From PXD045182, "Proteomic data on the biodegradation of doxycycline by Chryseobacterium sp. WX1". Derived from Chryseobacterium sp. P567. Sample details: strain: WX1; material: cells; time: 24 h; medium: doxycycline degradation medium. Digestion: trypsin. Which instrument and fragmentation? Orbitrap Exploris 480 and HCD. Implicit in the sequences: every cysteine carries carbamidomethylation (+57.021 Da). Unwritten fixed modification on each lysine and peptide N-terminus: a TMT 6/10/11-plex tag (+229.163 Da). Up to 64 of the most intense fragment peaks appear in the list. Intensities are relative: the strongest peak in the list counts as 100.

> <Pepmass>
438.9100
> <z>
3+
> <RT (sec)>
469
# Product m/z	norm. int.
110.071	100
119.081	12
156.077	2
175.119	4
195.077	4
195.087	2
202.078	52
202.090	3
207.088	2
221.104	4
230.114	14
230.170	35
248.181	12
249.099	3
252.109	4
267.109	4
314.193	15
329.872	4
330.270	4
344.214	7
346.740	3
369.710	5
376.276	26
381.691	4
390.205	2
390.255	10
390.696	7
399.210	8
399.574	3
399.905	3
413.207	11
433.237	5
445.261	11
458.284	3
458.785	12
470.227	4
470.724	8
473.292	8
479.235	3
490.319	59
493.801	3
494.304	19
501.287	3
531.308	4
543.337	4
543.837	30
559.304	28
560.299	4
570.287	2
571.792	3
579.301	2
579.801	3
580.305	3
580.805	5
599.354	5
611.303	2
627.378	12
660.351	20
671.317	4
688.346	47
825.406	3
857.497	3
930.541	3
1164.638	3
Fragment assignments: 376.276 = y1, 490.319 = y2, 627.378 = y3, 314.193 = y3++, 344.214 = b1, 445.261 = b2, 559.304 = b3, 688.346 = b4, 825.406 = b5, 413.207 = b5++, 470.227 = b6++, 473.292 = y2-NH3, 369.710 = y4-H2O++, 671.317 = b4-NH3, 531.308 = a3, 660.351 = a4, 433.237 = precursor-NH3+++, 249.099 = EH-H2O internal, 252.109 = HN internal, 267.109 = EH internal, 110.071 = imm H, 230.170 = whole tag
Putative IDs:
  NTNEHNK | 0.99
Theoretical neutral mass: 1313.7094 Da; Mass error: -0.9 ppm; Intensity explained: 59%; Bonds covered: 6 of 6; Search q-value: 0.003; Protein: Catalase (EU348_10760, A0A411DMR4); Residues: 4-10; Observed mass: 1313.708 Da; Termini: one end was not made by the enzyme